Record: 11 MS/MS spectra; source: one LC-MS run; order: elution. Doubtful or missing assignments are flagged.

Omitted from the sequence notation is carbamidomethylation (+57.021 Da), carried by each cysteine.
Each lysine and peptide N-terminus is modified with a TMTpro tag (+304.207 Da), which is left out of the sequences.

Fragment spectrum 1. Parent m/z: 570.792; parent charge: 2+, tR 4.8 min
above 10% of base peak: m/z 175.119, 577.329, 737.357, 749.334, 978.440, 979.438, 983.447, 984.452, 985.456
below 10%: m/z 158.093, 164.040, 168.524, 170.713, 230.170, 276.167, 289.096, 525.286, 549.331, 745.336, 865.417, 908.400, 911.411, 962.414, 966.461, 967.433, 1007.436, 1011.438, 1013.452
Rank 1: SGQCQTR
How sure: 85%
Mods: only the fixed ones; Calculated mass: 1139.5678 Da; Bond coverage: 5 of 6; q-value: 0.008; Protein match: Agrin (Agrn, A2ASQ1); Organism: Mus musculus
Fragment matches: y1 (175.119); y2 (276.167); y6 (749.334); b3 (577.329); b4 (737.357); b5 (865.417); b6 (966.461); y1-17 (158.093); a3 (549.331)

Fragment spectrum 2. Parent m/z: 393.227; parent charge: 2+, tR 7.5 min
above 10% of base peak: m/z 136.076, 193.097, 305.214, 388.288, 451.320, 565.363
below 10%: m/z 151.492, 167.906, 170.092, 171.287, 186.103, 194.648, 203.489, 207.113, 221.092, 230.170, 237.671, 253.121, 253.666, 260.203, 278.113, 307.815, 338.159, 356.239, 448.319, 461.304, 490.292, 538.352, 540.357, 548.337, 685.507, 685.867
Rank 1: unidentified

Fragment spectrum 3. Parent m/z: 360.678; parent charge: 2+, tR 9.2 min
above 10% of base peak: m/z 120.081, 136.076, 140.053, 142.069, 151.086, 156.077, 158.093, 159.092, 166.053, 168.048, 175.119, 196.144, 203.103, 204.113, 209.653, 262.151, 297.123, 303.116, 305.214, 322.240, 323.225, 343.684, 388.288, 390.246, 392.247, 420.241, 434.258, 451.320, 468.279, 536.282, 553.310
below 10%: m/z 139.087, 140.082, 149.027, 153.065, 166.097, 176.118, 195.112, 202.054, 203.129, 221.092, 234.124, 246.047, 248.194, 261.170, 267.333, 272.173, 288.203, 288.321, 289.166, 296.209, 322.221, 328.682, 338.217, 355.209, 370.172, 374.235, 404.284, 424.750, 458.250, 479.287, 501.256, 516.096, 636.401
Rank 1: unidentified

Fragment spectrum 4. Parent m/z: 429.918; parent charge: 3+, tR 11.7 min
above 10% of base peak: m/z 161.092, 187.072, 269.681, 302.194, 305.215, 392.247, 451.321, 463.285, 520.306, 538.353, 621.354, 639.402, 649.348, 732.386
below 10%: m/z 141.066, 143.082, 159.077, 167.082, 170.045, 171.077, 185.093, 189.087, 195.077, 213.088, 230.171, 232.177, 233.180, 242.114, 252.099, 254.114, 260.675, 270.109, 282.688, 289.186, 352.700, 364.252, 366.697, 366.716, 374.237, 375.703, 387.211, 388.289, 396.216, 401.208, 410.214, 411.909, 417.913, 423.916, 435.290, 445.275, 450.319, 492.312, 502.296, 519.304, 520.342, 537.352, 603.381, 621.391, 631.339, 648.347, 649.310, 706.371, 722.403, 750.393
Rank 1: unassigned

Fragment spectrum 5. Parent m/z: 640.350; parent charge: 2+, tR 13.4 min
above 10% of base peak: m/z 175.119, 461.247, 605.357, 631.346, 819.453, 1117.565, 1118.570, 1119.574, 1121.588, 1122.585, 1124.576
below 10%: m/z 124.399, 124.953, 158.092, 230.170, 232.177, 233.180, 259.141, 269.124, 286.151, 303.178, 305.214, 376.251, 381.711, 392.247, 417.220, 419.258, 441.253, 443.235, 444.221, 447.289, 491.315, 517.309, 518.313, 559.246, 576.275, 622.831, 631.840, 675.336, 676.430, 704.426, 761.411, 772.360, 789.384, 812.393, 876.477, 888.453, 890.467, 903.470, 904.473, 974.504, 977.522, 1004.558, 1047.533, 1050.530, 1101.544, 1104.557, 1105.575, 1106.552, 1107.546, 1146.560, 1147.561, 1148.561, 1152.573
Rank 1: SVPSNSTQR
How sure: 60%
Fragment matches: y1 (175.119); y2 (303.178); y7 (789.384); y8 (888.453); b1 (392.247); b2 (491.315); b6 (876.477); b7 (977.522); b8 (1105.575); y1-17 (158.092); y2-17 (286.151); y7-17 (772.360); precursor-18(2+) (631.346); precursor-17(2+) (631.840); tag ion (305.214)

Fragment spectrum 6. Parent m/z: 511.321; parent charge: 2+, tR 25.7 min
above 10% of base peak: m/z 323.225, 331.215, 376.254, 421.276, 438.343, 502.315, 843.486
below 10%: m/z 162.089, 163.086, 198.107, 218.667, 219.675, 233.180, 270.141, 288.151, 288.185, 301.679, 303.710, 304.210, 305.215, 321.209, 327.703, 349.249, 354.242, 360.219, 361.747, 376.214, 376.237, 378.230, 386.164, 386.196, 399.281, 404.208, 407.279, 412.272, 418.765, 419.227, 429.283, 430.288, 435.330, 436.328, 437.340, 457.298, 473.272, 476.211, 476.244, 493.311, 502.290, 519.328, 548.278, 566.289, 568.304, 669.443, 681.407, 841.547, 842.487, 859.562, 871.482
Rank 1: no peptide assigned

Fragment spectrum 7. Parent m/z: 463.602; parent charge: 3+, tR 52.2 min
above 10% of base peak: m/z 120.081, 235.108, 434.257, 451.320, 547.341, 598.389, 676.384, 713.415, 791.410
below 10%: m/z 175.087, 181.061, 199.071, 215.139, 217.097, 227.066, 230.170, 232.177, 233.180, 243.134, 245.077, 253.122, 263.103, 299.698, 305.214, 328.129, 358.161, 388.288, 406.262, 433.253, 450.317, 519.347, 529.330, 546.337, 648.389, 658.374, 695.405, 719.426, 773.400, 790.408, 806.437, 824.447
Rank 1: not identified

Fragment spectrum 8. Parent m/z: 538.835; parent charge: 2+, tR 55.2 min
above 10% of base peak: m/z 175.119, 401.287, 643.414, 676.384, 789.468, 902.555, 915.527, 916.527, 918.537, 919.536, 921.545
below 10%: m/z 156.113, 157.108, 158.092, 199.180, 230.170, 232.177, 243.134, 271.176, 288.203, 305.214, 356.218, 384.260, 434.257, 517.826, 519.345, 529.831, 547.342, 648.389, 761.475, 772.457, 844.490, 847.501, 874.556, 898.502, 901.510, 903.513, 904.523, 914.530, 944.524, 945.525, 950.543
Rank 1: unknown

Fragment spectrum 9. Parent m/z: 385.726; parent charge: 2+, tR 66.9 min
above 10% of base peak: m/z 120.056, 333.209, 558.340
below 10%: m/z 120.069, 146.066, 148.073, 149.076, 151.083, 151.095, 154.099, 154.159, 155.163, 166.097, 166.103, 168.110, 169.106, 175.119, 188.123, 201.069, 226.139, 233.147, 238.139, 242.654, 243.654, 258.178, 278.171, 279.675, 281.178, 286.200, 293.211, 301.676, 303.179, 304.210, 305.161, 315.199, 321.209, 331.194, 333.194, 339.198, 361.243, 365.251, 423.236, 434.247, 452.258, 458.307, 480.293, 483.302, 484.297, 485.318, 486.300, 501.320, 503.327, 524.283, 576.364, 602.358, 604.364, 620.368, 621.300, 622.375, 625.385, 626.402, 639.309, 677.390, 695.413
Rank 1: no reliable match

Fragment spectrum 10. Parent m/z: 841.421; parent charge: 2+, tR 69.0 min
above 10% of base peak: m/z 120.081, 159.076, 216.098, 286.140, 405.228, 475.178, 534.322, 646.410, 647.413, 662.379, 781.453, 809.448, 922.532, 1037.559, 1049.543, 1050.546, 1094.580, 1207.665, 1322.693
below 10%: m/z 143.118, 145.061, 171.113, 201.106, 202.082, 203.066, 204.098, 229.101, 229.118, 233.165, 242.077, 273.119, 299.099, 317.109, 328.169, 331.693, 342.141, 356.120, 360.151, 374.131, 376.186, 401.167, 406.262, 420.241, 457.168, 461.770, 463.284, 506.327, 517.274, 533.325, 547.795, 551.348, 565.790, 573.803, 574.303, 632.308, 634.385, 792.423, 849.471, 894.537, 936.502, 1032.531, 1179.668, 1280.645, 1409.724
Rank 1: no reliable match

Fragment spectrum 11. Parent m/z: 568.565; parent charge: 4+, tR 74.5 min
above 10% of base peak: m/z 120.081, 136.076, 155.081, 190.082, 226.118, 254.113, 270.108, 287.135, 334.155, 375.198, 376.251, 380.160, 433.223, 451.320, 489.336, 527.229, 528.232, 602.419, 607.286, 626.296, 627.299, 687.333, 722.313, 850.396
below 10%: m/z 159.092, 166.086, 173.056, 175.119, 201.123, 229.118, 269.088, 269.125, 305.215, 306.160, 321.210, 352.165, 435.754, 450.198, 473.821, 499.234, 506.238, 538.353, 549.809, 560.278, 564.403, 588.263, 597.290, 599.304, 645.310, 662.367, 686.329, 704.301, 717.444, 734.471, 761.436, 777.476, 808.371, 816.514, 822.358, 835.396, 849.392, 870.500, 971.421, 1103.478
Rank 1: EIDVLEFGESAPAASK
How sure: 75%
Fragment matches: y1 (451.320); y2 (538.353); y5 (777.476); b3 (662.367); b4 (761.436); F immonium (120.081); tag ion (305.215)

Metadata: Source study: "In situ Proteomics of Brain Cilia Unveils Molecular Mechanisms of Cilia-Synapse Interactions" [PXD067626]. The sample under study is from Mus musculus. The sample: extract: streptavidin-enriched biotinylated proteins; fraction: fraction 4. Enzymatic digestion was performed using trypsin. These are HCD spectra.